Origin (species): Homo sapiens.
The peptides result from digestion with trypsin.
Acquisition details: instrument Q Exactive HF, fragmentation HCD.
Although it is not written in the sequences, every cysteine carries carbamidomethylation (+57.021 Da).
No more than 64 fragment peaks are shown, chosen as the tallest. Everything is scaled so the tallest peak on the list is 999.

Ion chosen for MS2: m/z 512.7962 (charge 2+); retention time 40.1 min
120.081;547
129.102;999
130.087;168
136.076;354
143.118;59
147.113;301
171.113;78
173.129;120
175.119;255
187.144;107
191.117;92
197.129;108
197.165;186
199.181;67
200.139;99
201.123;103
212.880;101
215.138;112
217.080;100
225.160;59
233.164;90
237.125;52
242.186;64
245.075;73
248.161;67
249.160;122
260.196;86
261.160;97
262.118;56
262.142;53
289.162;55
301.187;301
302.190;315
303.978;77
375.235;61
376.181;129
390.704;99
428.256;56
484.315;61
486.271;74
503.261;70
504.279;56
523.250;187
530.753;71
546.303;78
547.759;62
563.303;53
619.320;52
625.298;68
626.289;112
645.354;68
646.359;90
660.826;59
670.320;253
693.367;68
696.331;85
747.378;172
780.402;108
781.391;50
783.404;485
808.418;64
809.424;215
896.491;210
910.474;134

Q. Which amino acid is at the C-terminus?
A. Residue: lysine (K).

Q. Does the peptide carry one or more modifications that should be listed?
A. None.

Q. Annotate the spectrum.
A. Imm-F (120.08) | y1-H2O+ (129.10) | y1-NH3+ (130.09) | y1+ (147.11) | b2-NH3+ (225.16) | b2+ (242.19) | y2+ (262.14) | y3+ (376.18) | prec-NH3++ (504.28) | y4+ (523.25) | y5+ (670.32) | y6+ (783.40) | y7+ (896.49)

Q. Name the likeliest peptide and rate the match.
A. KILFFNDK (99%)

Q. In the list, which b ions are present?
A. b2.

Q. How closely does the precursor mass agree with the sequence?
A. The calculated m/z is 512.7949, so the error is +2.5 ppm.

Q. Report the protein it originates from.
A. Transcription initiation factor IIE subunit beta (GTF2E2, P29084), residues 199 to 206.